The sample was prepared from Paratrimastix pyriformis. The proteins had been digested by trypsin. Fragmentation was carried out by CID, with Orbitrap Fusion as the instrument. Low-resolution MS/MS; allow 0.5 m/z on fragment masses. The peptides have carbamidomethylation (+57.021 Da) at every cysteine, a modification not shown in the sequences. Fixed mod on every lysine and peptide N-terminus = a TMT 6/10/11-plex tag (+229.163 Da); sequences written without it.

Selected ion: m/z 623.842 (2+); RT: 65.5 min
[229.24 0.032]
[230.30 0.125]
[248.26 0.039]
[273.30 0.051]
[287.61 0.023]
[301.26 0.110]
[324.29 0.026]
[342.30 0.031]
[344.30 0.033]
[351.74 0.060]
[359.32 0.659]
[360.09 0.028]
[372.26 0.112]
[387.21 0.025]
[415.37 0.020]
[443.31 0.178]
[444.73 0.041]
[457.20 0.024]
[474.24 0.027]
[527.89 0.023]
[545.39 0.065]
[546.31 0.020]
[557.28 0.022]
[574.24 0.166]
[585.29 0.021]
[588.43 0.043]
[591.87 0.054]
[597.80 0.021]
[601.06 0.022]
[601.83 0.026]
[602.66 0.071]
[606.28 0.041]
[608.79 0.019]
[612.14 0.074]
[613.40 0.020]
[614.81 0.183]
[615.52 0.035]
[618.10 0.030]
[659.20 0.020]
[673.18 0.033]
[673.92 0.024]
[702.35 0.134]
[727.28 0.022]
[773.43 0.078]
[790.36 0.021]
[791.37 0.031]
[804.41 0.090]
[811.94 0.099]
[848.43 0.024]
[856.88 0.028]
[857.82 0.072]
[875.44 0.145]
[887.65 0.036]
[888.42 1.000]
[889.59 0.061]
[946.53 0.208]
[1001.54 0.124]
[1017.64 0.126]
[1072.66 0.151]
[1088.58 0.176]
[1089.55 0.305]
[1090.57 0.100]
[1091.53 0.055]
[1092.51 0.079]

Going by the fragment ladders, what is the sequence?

The precursor is at m/z 623.842, its charge is 2+, and its neutral mass is 1245.669 Da.

y-ion series, C-terminus onward, starting at 19.018 (water plus a proton):
y? 359.32: +340.30 = an open gap
y? 474.24: +114.92 = D
y? 545.39: +71.15 = A
y? 804.41: +259.02 = maybe C(+57.02) + V, or M + Q; order not shown
y? 875.44: +71.03 = A
y? 946.53: +71.09 = A
Delta (MH+ - last y): 300.15 = A with the terminal +229.16

b ladder, starting at 1.007 for a proton, read from the N-terminus:
b1 301.26: +300.25 = A with the terminal +229.16
b2 372.26: +71.00 = A
b3 443.31: +71.05 = A
b4 574.24: +130.93 = M
b5 702.35: +128.11 = Q
b6 773.43: +71.08 = A
b7 888.42: +114.99 = D
b8 1001.54: +113.12 = L/I
b9 1072.66: +71.12 = A
Last b ion to whole peptide (MH+, less water): 156.01 = R

The peptide AAAMQADLAR is the match, with a theoretical mass of 1245.670 Da. These steps cannot tell L from I.

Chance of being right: 99%
Interpreted peaks: 301.26 b1; 342.30 y3-NH3; 344.30 a2; 359.32 y3; 372.26 b2; 415.37 a3; 443.31 b3; 457.20 y4-NH3; 474.24 y4; 545.39 y5; 574.24 b4; 614.81 parent-H2O(2+); 702.35 b5; 773.43 b6; 804.41 y7; 875.44 y8; 888.42 b7; 889.59 b7 13C; 946.53 y9; 1001.54 b8; 1072.66 b9